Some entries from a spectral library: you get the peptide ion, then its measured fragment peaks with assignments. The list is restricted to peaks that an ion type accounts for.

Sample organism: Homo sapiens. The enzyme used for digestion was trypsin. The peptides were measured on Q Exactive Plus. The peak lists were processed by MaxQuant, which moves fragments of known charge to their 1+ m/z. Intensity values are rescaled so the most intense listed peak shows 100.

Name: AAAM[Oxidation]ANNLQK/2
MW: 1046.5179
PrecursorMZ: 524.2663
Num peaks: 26
115.087 38 a2+
129.102 26 y1-H2O+
130.086 9 y1-NH3+
143.082 63 b2+
147.113 27 y1+
214.119 39 b3+
219.080 18 int AM[Oxidation]
257.161 4 y2-H2O+
258.145 9 y2-NH3+
275.171 14 y2+
290.117 4 int AAM[Oxidation]
361.155 12 b4+
388.256 9 y3+
409.197 10 y7-NH3++
488.748 4 y9++
502.298 9 y4+
616.342 32 y5+
670.354 2 y6-NH3+
687.379 100 y6+
770.414 4 y7-CH4SO+
773.361 3 b8+
834.414 78 y7+
841.454 50 y8-CH4SO+
905.452 75 y8+
912.490 6 y9-CH4SO+
1047.527 15 parent+
ID confidence: 99%